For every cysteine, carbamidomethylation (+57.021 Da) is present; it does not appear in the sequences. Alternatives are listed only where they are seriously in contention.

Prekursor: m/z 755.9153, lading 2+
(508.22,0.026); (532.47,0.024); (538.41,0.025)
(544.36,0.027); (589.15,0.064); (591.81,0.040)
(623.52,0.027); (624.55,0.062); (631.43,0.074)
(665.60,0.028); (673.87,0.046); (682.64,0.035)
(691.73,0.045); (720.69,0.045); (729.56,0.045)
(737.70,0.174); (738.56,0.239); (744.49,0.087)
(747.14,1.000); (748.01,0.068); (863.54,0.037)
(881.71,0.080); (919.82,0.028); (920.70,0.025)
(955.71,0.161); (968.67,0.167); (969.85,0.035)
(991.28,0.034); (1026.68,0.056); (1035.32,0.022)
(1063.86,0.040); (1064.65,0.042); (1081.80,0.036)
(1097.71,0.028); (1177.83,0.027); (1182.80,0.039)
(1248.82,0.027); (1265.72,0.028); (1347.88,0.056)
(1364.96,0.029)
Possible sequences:
1) QAETLSHLSNLAVK | high
Modified residues: none
Formula: C65H111N19O22
Calculated mass: 1509.8151 Da
Precursor error: +0.6 ppm
Backbone bonds with an ion: 7 of 13
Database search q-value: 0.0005
Source protein: Uncharacterized protein (NWMN_0369, A0A0H3K690)
Order not fixed by the main ion series: Q1-E3, T4-L5, N10-A12, V13-K14
Fragment assignments:
y5 544.36
y6 +S 631.43
y7 +L 744.49
y8 +H 881.71
y9 +S 968.67
y11 +TL 1182.80
b12 1265.72
b11-NH3 1177.83
b12-NH3 1248.82
b13-NH3 1347.88
precursor-H2O++ 747.14
y9 isotope 969.85

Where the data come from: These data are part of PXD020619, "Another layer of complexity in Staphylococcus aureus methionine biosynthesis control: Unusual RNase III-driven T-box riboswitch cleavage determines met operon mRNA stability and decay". The analysed material came from Staphylococcus aureus subsp. aureus str. Newman. Experimental condition: strain: Newman; material: cells; medium: chemically defined medium without methionine; treatment: methionine addition after methionine deprivation; dose: 10 mM methionine. The proteins had been digested by trypsin. Low-resolution MS/MS; allow 0.5 m/z on fragment masses.